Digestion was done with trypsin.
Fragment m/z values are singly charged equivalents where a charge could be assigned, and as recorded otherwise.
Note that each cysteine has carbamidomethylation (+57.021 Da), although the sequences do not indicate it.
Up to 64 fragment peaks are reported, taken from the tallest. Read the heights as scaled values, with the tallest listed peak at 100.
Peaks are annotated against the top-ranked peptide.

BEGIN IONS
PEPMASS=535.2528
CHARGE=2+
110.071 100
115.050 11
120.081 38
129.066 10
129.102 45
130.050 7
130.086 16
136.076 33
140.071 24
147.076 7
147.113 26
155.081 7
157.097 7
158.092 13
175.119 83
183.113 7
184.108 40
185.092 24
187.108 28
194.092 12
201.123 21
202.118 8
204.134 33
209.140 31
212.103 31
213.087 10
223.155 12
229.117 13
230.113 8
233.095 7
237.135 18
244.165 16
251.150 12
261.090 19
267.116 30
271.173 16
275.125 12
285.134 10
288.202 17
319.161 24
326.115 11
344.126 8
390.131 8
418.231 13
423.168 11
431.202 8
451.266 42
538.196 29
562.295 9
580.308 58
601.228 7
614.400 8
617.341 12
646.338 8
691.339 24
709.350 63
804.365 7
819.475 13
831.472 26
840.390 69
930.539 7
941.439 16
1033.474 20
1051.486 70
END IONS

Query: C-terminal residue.
Arginine, symbol R.

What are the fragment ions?
136.076 imm(Y), 158.092 y1-NH3, 175.119 y1, 202.118 a2, 212.103 b2-H2O, 213.087 b2-NH3, 230.113 b2, 271.173 y2-NH3, 288.202 y2, 344.126 b3-NH3, 390.131 int. MEE, 451.266 y3, 562.295 y4-H2O, 580.308 y4, 601.228 b5-H2O, 691.339 y5-H2O, 709.350 y5, 840.390 y6, 941.439 y7

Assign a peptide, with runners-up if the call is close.
* QTMEEYIR - 99%